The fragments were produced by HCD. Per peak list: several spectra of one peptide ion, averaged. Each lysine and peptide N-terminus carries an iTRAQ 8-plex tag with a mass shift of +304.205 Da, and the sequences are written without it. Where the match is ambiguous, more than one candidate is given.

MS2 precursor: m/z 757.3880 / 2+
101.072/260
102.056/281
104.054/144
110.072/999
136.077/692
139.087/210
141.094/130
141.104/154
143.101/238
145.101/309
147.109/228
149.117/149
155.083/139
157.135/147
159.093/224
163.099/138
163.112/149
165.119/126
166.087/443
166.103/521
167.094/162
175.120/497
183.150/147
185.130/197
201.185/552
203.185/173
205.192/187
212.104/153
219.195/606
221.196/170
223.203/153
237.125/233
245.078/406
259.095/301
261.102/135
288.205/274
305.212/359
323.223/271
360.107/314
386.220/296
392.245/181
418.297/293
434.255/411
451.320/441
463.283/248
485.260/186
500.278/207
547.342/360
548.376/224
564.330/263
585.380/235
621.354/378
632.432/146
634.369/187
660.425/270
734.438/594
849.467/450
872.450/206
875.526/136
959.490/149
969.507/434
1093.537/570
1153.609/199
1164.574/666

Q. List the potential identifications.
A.
- SATGLDEDALAF	99%

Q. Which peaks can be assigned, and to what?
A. 166.087 = y1, 237.125 = y2, 392.245 = b1, 463.283 = b2, 564.330 = b3, 621.354 = b4, 734.438 = b5, 849.467 = b6, 1093.537 = b8, 1164.574 = b9, 360.107 = internal DED, 102.056 = imm. E, 305.212 = intact tag

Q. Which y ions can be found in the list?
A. y1 and y2.

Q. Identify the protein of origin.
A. Cytidine deaminase (cdd, P0ABF6), residues 43 to 54.